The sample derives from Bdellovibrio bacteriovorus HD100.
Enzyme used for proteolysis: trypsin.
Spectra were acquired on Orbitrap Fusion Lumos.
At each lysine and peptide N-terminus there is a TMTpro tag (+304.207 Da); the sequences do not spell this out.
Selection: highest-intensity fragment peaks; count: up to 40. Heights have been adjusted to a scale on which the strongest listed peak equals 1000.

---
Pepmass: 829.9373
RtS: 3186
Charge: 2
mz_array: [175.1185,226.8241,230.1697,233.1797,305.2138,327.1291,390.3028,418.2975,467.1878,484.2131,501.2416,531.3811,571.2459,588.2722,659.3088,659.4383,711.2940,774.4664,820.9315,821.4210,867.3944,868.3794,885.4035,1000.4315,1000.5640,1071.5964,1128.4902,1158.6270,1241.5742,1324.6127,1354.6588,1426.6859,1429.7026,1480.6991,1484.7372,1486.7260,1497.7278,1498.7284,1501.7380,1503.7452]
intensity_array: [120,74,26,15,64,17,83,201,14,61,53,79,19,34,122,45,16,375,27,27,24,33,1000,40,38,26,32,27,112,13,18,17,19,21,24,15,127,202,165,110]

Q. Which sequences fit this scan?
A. ILQDPEASPNDR
Estimated confidence: confident, 99%

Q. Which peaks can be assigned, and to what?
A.
175.1185  y1
501.2416  y4
588.2722  y5
659.3088  y6
885.4035  y8
1000.4315  y9
1128.4902  y10
1241.5742  y11
418.2975  b1
531.3811  b2
659.4383  b3
774.4664  b4
1000.5640  b6
1071.5964  b7
1158.6270  b8
484.2131  y4-NH3
571.2459  y5-NH3
867.3944  y8-H2O
868.3794  y8-NH3
390.3028  a1
820.9315  precursor-H2O^2
821.4210  precursor-NH3^2
327.1291  int PND
305.2138  cleaved tag

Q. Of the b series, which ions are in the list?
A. b1, b2, b3, b4, b6, b7 and b8.

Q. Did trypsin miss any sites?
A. No, none.

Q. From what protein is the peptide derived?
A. Fumarate hydratase class I (fumB, Q6ML67), residues 143 to 154.

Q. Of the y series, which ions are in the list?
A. y1, y4, y5, y6, y8, y9, y10 and y11.